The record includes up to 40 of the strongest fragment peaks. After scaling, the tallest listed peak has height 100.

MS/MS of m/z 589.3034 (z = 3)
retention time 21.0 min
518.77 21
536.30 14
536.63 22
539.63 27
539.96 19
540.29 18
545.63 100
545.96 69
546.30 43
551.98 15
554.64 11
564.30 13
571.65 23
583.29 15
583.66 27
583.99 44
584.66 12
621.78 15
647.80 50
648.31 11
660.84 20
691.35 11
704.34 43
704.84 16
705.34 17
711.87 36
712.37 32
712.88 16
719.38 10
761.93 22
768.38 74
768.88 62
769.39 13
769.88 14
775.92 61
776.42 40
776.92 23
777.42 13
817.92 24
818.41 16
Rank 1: SQKEDRYEEEIKVL - 0.99
Mods: none; Molecular formula: C76H124N20O28; Calculated monoisotopic mass: 1764.8894 Da; Error: -0.6 ppm; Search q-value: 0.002; Taxon: Homo sapiens; Neutral mass: 1764.888 Da; Stretches of unproven order: S1-Q2, E4-E8, E9-I11
Marked peaks: b8++ 518.77, b10++ or y10++ 647.80, b11++ 704.34, y11++ 711.87, b12++ 768.38, y12++ 775.92, b13++ 817.92

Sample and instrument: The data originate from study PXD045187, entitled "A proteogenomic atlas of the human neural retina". The sample was taken from Homo sapiens. Retina homogenised, reduced/alkylated, in-solution digestion with trypsin, chymotrypsin or LysC+AspN; Evosep One C18 (30 samples/day), timsTOF Pro 2, positive mode dda-PASEF. Sample conditions: material: neural retina; clinical group: healthy (no visual impairment). Peptides were produced with chymotrypsin as the protease. Mass spectrometer used: timsTOF Pro 2. The fragment scans are low resolution (about ±0.5 m/z).